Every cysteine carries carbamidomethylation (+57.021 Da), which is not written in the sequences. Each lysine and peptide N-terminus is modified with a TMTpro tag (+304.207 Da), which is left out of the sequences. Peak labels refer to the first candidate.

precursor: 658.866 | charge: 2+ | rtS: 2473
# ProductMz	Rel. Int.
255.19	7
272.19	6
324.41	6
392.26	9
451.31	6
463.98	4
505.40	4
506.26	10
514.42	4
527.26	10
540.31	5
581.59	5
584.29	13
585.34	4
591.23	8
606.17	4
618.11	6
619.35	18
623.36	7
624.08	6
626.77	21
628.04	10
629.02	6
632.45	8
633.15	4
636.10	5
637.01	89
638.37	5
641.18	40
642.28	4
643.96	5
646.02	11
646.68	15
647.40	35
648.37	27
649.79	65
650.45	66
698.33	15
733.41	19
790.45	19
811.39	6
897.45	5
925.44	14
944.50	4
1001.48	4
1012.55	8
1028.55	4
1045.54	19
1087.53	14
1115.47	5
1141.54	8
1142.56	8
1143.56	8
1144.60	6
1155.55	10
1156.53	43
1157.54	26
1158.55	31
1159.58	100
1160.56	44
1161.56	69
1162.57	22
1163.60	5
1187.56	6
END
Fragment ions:
mz,ion
649.79,precursor-H2O++
733.41,b4+
790.45,b5+
1045.54,b8+
619.35,b3+
698.33,y7+
925.44,y9+
584.29,y6+
506.26,b2+
527.26,y5+
392.26,b1+
591.23,a3+
1142.56,b9+
811.39,y8+
272.19,y2+
944.50,b7+
585.34,y6+ isotope
1028.55,b8-NH3+
First choice: SNINGPGTPR
Estimated probability: 99%
Modified residues: only the fixed ones
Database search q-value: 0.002
Protein: Serine/threonine-protein phosphatase 4 regulatory subunit 2 (PPP4R2, Q9NY27)
Position in protein: 166-175
Species: Homo sapiens
Measured neutral mass: 1315.717 Da
Order not shown by the fragments: P6-G7

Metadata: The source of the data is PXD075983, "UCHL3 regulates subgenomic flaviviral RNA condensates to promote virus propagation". The sample under study is from Homo sapiens. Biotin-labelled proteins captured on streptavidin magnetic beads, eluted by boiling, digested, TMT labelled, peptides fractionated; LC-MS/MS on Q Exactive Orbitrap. Conditions of this sample: strain: HEK293; material: streptavidin pulldown of cell lysate; extract: biotinylated proteins (BASU proximity labelling, streptavidin enrichment); mixed conditions: ZIKV sfRNA-BoxB or control RNA motif, Zika virus or mock infection. Protein digestion was performed with trypsin. The measurements used Q Exactive HF as the mass spectrometer and CID for fragmentation. MS2 resolution: low (0.5 m/z tolerance).